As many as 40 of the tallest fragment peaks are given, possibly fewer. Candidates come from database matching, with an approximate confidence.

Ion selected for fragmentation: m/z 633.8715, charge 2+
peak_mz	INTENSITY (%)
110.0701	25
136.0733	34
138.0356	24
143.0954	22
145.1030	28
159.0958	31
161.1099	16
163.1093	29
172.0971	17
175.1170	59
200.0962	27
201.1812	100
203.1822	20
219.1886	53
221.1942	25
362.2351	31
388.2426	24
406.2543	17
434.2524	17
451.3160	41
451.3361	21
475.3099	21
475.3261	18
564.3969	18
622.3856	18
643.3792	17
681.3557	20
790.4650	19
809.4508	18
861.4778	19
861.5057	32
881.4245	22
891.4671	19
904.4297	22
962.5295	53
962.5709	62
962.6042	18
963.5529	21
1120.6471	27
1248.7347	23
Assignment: (+304.21)-TAFANLGLR (0.99)
Modified residues: an iTRAQ 8-plex tag on the N-terminus | Monoisotopic mass: 1265.7399 Da | Share of listed intensity explained: 19% | Bond coverage: 5 of 8 | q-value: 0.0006 | Order not fixed by the main ion series: A4-N5, L6-L8
Peak identities: {"175.1170": "y1", "643.3792": "y6", "790.4650": "y7", "861.5057": "y8", "406.2543": "b1", "809.4508": "b5", "962.5295": "b7-NH3"}

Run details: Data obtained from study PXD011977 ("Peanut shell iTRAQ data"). The sample was obtained from Arachis hypogaea. Protease: trypsin. The data come from TripleTOF 5600.